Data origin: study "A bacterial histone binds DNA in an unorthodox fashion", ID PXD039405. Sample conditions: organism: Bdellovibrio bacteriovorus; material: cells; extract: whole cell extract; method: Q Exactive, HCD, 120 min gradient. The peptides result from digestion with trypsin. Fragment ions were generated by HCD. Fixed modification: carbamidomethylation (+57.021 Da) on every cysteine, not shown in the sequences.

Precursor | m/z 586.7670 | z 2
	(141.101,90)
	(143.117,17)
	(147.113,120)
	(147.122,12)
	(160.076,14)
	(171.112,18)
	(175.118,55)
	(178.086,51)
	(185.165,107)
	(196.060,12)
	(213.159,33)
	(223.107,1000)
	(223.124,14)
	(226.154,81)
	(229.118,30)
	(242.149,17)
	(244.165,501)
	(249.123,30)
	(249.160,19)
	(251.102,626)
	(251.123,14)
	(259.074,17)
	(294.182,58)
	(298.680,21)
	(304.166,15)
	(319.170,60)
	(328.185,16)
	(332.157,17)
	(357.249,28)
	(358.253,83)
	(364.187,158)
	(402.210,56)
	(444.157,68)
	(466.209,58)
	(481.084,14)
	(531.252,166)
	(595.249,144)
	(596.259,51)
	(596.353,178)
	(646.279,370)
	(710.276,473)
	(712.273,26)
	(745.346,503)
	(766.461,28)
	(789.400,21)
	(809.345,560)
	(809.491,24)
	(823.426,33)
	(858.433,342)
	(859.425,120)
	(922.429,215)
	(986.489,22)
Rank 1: SYIVDEM(ox)GSR
Estimated confidence: 99%
Modifications: oxidation on M7; Monoisotopic mass: 1171.5179 Da; Precursor error: +1.3 ppm; Bonds covered: 7 of 9; Precursor neutral mass: 1171.519 Da
Identified fragments:
	(141.101,90) [?]
	(143.117,17) [?]
	(147.113,120) [?]
	(147.122,12) [?]
	(160.076,14) [?]
	(171.112,18) [?]
	(175.118,55) [y1]
	(178.086,51) [?]
	(185.165,107) [internal-IV-CO]
	(196.060,12) [?]
	(213.159,33) [internal-IV]
	(223.107,1000) [a2]
	(223.124,14) [?]
	(226.154,81) [?]
	(229.118,30) [?]
	(242.149,17) [?]
	(244.165,501) [?]
	(249.123,30) [?]
	(249.160,19) [?]
	(251.102,626) [b2]
	(251.123,14) [?]
	(259.074,17) [?]
	(294.182,58) [?]
	(298.680,21) [?]
	(304.166,15) [?]
	(319.170,60) [y3]
	(328.185,16) [internal-IVD]
	(332.157,17) [?]
	(357.249,28) [?]
	(358.253,83) [?]
	(364.187,158) [b3]
	(402.210,56) [y4-CH4SO]
	(444.157,68) [?]
	(466.209,58) [y4]
	(481.084,14) [?]
	(531.252,166) [y5-CH4SO]
	(595.249,144) [y5]
	(596.259,51) [?]
	(596.353,178) [?]
	(646.279,370) [y6-CH4SO]
	(710.276,473) [y6]
	(712.273,26) [?]
	(745.346,503) [y7-CH4SO]
	(766.461,28) [?]
	(789.400,21) [?]
	(809.345,560) [y7]
	(809.491,24) [?]
	(823.426,33) [?]
	(858.433,342) [y8-CH4SO]
	(859.425,120) [?]
	(922.429,215) [y8]
	(986.489,22) [?]